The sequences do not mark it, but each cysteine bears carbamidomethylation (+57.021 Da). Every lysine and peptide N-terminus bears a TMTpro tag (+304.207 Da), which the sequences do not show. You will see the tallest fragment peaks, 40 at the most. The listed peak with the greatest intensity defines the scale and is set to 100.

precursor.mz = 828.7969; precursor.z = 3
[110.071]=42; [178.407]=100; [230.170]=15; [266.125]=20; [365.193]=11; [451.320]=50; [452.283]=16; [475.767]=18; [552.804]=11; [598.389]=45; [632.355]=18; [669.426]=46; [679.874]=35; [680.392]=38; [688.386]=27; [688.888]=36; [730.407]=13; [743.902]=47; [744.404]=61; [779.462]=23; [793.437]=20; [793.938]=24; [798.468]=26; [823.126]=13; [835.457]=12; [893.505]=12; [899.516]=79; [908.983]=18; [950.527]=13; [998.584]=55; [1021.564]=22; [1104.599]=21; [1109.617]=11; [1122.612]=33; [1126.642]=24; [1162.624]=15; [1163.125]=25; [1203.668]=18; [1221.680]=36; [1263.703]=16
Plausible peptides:
  FLDVGGGATVHQVTEAFK (0.99)
Modified residues: only the fixed ones | Elemental formula: C101[13C]14H180N24[15N]4O32 | Calculated mass: 2483.3670 Da | Cleavages seen: 15 of 17 | Protein match: Succinate--CoA ligase [ADP-forming] subunit beta, mitochondrial (SUCLA2, Q9P2R7) | Location: 345-362 | Observed mass: 2483.369 Da | Peptide ends: one end was not made by the enzyme | Order not shown by the fragments: L2-D3
Peak labels:
451.320,y1
598.389,y2
669.426,y3
798.468,y4
899.516,y5
998.584,y6
1126.642,y7
1263.703,y8
632.355,y8 2+
452.283,b1
680.392,b3
779.462,b4
893.505,b6
950.527,b7
1021.564,b8
1122.612,b9
1221.680,b10
679.874,b11 2+
743.902,b12 2+
793.437,b13 2+
1109.617,y7-NH3
1104.599,b9-H2O
1203.668,b10-H2O
823.126,p-NH3 3+
266.125,int. HQ
365.193,int. VHQ
110.071,immonium H
744.404,b12 2+ 13C
793.938,b13 2+ 13C

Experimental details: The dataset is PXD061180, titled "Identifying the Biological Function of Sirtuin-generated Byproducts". Sample source (organism): Homo sapiens. Experimental condition: strain: HCT116; material: cell lysate; extract: soluble fraction after 48-58 °C heat gradient; multiplexed treatments: water control, O-acetyl-ADP-ribose, ADP-ribose, nicotinamide, NAD, AMP (1 mM each). Cleavage enzyme: trypsin. How were the spectra acquired? On Orbitrap Fusion Lumos, using HCD.